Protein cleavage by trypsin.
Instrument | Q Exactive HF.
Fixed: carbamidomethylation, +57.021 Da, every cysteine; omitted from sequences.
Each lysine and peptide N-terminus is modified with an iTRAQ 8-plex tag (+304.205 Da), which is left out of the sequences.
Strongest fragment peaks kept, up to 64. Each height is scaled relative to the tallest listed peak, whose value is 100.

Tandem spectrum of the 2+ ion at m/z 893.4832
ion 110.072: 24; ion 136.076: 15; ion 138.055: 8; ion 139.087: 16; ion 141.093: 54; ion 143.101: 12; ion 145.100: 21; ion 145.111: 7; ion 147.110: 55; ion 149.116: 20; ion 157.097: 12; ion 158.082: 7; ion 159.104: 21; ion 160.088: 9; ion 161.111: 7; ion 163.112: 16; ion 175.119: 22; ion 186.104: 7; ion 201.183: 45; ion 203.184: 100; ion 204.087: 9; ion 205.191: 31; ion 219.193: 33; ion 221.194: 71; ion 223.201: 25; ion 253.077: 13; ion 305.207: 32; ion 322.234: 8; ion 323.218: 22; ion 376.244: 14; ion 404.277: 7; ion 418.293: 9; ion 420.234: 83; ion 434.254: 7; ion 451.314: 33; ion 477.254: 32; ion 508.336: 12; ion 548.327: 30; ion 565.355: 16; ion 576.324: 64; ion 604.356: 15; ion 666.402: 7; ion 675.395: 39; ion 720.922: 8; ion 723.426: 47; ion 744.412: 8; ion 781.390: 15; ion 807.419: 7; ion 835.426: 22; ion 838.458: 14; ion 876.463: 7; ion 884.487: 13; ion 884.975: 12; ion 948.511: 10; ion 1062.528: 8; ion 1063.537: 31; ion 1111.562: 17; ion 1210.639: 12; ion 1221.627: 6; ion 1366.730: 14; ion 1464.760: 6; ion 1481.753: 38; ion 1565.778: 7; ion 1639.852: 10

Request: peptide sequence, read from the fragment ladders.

A precursor at m/z 893.4832 with charge 2+ means a neutral mass of 1784.952 Da.

Beginning at water plus a proton (19.018), read the y ions from the C-terminus:
y1 451.314: +432.296 = K(+304.21)
y2 508.336: +57.022 = G
y3 565.355: +57.019 = G
y4 666.402: +101.047 = T
y5 723.426: +57.024 = G
y6 838.458: +115.032 = D
y8 1111.562: +273.104 = a gap that may be C(+57.02) + L/I, or S + W (this step gives no order)
y9 1210.639: +99.077 = V
y? 1366.730: +156.091 = a gap that may be R, or G + V (this step gives no order)
Mass difference, last y ion to MH+: 419.23 = D with the terminal +304.21

The b series is read from the N-terminus and starts from a proton (1.007):
b1 420.234: +419.227 = D with the terminal +304.21
b2 477.254: +57.020 = G
b3 576.324: +99.070 = V
b4 675.395: +99.071 = V
b5 835.426: +160.031 = C(+57.02)
b6 948.511: +113.085 = L/I
b7 1063.537: +115.026 = D

With a calculated mass of 1784.955 Da, DGVVCIDGTGGK is the matched peptide. The mass differences alone cannot distinguish L from I.

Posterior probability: 0.99
Peak assignments: 451.314 y1 | 508.336 y2 | 565.355 y3 | 666.402 y4 | 723.426 y5 | 838.458 y6 | 1111.562 y8 | 1210.639 y9 | 1366.730 y11 | 420.234 b1 | 477.254 b2 | 576.324 b3 | 675.395 b4 | 835.426 b5 | 948.511 b6 | 1063.537 b7 | 1221.627 b9 | 548.327 a3 | 884.487 prec-H2O++ | 884.975 prec-NH3++